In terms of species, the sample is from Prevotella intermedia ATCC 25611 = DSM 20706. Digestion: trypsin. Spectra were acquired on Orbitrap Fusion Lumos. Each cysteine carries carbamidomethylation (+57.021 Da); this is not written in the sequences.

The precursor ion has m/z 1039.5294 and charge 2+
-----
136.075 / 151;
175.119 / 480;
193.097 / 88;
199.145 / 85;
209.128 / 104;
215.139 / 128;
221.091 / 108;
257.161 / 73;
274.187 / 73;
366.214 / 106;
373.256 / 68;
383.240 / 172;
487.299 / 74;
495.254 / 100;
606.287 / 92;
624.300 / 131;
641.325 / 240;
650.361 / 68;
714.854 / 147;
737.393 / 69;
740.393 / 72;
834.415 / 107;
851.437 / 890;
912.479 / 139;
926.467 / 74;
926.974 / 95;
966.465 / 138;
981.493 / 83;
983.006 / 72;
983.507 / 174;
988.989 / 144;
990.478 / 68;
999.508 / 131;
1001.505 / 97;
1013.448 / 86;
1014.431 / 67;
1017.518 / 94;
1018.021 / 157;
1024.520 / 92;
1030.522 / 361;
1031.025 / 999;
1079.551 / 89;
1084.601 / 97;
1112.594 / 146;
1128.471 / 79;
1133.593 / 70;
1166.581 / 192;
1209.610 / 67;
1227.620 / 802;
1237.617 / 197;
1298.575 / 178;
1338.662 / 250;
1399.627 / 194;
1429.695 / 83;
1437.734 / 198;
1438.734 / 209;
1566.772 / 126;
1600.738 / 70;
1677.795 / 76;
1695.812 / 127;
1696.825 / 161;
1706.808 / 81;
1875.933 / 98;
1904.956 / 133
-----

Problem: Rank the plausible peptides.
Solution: [+42.0106]-ALREEVTASIDNSYNVVR (90%)

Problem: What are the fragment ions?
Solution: immonium Y 136.075, y1 175.119, a2 199.145, b2-18 209.128, y2-17 257.161, y2 274.187, b3-17 366.214, y3 373.256, b3 383.240, y4 487.299, b4-17 495.254, b5-17 624.300, b5 641.325, y5 650.361, b13(2+) 714.854, y6 737.393, b6 740.393, y7-17 834.415, y7 851.437, b8 912.479, y16(2+) 926.467, y16(2+) isotope 926.974, y8 966.465, b9-18 981.493, y17(2+) 983.006, b9 999.508, prec-18(2+) 1030.522, prec-17(2+) 1031.025, y9 1079.551, a10 1084.601, b10 1112.594, y10 1166.581, b11-18 1209.610, b11 1227.620, y11 1237.617, y12 1338.662, y13 1437.734, y13 isotope 1438.734, y14 1566.772, y15-18 1677.795, y15 1695.812, y15 isotope 1696.825

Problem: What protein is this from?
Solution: Multifunctional fusion protein (secD, A0A2G8I9Q0), residues 161 to 178 (not unique: other genes encoding it, 1).

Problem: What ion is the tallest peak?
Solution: Ion: prec-17(2+). m/z: 1031.025. Corresponds to the whole peptide after loss of ammonia.